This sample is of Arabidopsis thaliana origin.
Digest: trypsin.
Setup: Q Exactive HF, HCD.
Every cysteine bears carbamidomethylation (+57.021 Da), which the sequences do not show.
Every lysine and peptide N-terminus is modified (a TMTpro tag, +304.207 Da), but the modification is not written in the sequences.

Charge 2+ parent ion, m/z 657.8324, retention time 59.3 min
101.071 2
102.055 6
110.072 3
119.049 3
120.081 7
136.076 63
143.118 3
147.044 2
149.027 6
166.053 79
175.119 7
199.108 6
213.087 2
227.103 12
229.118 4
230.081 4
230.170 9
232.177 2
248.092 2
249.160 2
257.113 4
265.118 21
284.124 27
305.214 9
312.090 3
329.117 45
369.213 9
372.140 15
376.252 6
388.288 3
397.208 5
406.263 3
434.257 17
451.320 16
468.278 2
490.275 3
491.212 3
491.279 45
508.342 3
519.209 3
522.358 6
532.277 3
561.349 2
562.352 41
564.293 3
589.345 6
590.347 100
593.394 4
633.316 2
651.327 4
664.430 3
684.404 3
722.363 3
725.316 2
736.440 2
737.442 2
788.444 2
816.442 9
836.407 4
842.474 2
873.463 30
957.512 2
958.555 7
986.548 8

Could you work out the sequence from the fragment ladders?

The precursor, m/z 657.8324 with charge state 2+, has neutral mass 1313.650 Da.

Beginning at water plus a proton (19.018), read the y ions from the C-terminus:
y1 166.053: +147.035 = M(+15.99)
y2 329.117: +163.064 = Y
y(n) 725.316: +396.199 = a gap, not read here
Gap between the last y ion and the whole peptide (MH+): 589.34 = a gap that may be E + R, or V + W, after taking off the terminal +304.21 (this step gives no order)

b ions, from the N-terminus, starting at a proton (1.007):
b1 434.257: +433.250 = E with the terminal +304.21
b2 491.279: +57.022 = G
b3 590.347: +99.068 = V
b5 816.442: +226.095 = a gap that may be E + P (this step gives no order)
b6 873.463: +57.021 = G
b7 986.548: +113.085 = L/I
From: last b ion; to: whole peptide (MH+ - H2O); difference: 310.10 = a gap that may be M(+15.99) + Y (this step gives no order)

Sequence with mass gaps: EGV{226.095}GLYM[Oxidation]. Leu and Ile weigh the same, so both are written L.

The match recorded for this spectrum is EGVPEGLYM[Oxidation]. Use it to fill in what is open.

226.095: PE, 226.095 by calculation
Peptide mass: 1313.650 Da (calculated).

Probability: 0.99
Explained peaks: 102.055 = imm E | 136.076 = imm Y | 166.053 = y1 | 199.108 = internal PE-CO | 227.103 = internal PE | 265.118 = y2-CH4SO | 284.124 = internal PEG | 305.214 = tag ion | 329.117 = y2 | 397.208 = internal PEGL | 406.263 = a1 | 434.257 = b1 | 491.279 = b2 | 562.352 = a3 | 590.347 = b3 | 725.316 = y6 | 788.444 = a5 | 816.442 = b5 | 873.463 = b6 | 958.555 = a7 | 986.548 = b7
Probable second peptide in the scan: GSDSANLDSAAEIM[Oxidation]IR (3+), giving 175.119 = y1 | 564.293 = b3 | 651.327 = b4 | 722.363 = b5 | 836.407 = b6